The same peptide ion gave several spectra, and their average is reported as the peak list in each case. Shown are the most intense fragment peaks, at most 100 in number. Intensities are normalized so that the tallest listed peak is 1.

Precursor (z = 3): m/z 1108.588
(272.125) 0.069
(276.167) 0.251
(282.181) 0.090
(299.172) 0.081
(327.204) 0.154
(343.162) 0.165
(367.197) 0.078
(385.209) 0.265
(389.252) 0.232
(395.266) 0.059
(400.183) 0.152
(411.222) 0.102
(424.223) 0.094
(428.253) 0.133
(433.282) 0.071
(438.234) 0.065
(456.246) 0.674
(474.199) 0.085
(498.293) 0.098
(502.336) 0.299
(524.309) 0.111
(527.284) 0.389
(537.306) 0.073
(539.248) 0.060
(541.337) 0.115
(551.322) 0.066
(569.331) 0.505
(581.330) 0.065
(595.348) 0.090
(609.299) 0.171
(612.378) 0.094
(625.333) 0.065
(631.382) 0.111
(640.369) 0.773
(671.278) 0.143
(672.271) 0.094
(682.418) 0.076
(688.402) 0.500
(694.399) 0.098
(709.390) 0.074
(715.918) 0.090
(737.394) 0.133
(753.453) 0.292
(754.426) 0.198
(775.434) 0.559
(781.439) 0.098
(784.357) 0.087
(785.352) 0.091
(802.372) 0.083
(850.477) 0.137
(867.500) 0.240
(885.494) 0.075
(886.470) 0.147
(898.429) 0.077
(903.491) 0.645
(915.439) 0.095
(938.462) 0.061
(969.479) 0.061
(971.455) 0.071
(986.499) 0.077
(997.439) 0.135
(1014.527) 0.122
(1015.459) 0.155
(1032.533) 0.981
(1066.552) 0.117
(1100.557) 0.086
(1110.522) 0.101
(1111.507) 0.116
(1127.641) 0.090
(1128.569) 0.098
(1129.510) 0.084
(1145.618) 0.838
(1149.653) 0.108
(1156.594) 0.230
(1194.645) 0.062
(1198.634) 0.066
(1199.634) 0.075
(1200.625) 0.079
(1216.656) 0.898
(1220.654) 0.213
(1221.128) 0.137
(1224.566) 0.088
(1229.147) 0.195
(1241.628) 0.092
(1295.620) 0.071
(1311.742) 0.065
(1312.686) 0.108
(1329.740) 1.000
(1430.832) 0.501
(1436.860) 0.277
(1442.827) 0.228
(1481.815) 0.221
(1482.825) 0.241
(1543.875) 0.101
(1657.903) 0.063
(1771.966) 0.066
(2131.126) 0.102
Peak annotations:
mz,ion
276.167,y2 +TR
389.252,y3 +L
502.336,y4 +L
631.382,y5 +E
688.402,y6 +G
775.434,y7 +S
903.491,y8 +Q
1032.533,y9 +E
1145.618,y10 +L
1216.656,y11 +A
1329.740,y12 +L
1442.827,y13 +I
1543.875,y14 +T
1657.903,y15 +N
1771.966,y16 +N
2131.126,y19 +PDF
1229.147,y22(2+) +PQT
385.209,b4
456.246,b5 +A
569.331,b6 +I
640.369,b7 +A
753.453,b8 +L
867.500,b9 +N
1014.527,y9-18
1199.634,y11-17
1311.742,y12-18
367.197,b4-18
438.234,b5-18
551.322,b6-18
850.477,b9-17
428.253,a5
541.337,a6
612.378,a7
299.172,internal-ALN
327.204,internal-AAIA
424.223,internal-PQTP
474.199,internal-PDFN
539.248,internal-PQTPD
1200.625,y11-17 isotope
Candidate: AEIAAIALNPQTPDFNNTILALEQSGELLTR, 0.99
Elemental formula: C146H239N39O49 | Theoretical neutral mass: 3322.7409 Da | Stretches of unproven order: A1-A4, P10-T12, P13-F15, T30-R31

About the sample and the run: The sample was sourced from Escherichia coli. Ion dissociation was performed by HCD.